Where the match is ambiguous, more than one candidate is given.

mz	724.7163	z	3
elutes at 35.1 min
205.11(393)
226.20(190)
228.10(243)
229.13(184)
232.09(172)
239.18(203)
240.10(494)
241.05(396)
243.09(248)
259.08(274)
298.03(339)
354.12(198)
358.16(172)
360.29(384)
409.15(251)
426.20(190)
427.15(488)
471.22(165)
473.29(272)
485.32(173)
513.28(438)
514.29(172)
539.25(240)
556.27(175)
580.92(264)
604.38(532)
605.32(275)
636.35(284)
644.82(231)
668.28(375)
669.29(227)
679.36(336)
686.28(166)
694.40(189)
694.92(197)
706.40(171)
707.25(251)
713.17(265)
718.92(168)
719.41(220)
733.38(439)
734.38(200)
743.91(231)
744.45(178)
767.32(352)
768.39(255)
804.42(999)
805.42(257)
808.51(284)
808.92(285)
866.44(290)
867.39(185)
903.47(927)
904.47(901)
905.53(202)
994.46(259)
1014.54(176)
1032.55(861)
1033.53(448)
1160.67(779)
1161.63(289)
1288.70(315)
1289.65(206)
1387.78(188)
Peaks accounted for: 232.09 y2, 360.29 y3, 473.29 y4, 604.38 y5, 733.38 y6, 804.42 y7, 903.47 y8, 1032.55 y9, 1160.67 y10, 580.92 y10++, 1288.70 y11, 644.82 y11++, 1387.78 y12, 694.40 y12++, 743.91 y13++, 808.92 y14++, 686.28 b6, 426.20 b4-H2O, 427.15 b4-NH3, 539.25 b5-H2O, 668.28 b6-H2O, 767.32 b7-H2O, 866.44 b8-H2O, 994.46 b9-H2O or y17++, 718.92 precursor-H2O+++, 605.32 y5 isotope, 734.38 y6 isotope, 805.42 y7 isotope, 1033.53 y9 isotope, 1161.63 y10 isotope, 1289.65 y11 isotope
Rank 1: QGEELEVVQKEVAEMLKGR
Estimated confidence: 99%
Other candidates: none
Chemical formula: C92H158N26O32S
Precursor mass error: +0.7 ppm
Intensity explained: 56%
Bond coverage: 13 of 18
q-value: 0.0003
Source protein: RNA exonuclease 4 (REXO4, Q9GZR2)
Organism: Homo sapiens
Observed mass: 2171.127 Da
Stretches of unproven order: Q1-L5, G18-R19

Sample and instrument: Organism of origin: Homo sapiens. The sample: strain: HEK293A; material: cells; genotype: co-transfected NTD-RRP1B and CTD-PP1g split TurboID; treatment: biotin labeling; time: 4 h biotin labeling; extract: streptavidin affinity purification, on-bead digestion. Proteolysis was carried out with trypsin. Measured on LTQ Orbitrap (HCD). Fragment masses are of low resolution, good to about 0.5 m/z.